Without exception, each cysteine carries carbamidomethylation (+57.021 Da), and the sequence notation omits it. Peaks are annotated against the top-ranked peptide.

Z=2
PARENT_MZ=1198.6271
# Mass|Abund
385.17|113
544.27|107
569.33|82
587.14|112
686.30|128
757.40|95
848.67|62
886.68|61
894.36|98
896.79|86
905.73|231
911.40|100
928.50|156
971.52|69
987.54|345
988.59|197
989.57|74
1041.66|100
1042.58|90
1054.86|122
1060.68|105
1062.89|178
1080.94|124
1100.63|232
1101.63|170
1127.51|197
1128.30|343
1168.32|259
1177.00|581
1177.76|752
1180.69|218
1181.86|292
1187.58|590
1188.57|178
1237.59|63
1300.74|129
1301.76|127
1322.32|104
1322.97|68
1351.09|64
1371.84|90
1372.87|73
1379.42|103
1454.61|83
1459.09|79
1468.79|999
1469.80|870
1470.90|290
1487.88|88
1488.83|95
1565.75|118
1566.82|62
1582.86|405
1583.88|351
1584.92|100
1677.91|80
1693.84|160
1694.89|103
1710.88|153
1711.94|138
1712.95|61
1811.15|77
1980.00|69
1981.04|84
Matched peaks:
544.27	y4
757.40	y6 +NV
886.68	y7 +E
987.54	y8 +T
1100.63	y9 +I
1187.58	y10 +S
1300.74	y11 +I
1371.84	y12 +A
1468.79	y13 +P
1582.86	y14 +N
1710.88	y15 +Q
905.73	y16²⁺ +V
1127.51	y20²⁺
385.17	b3 +[+43.0058]-VEL
587.14	b5 +SD
686.30	b6 +V
928.50	b8 +QN
1565.75	y14-NH3
1693.84	y15-NH3
569.33	b5-H2O
911.40	b8-NH3
988.59	y8 iso1
1101.63	y9 iso1
1188.57	y10 iso1
1301.76	y11 iso1
1372.87	y12 iso1
1469.80	y13 iso1
1566.82	y14-NH3 iso1
1583.88	y14 iso1
1694.89	y15-NH3 iso1
1711.94	y15 iso1
Possible sequences: {"[+43.0058]-VELSDVQNPAISITENVLHFK": "moderate, 80%", "another sequence or form": "very low, 20%"}
Measured neutral mass: 2395.240 Da

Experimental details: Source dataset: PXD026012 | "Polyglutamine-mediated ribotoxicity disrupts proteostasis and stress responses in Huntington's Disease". Organisms in this study: Homo sapiens and Mus musculus. Enzyme: trypsin. Fragment m/z values are accurate only to about 0.5.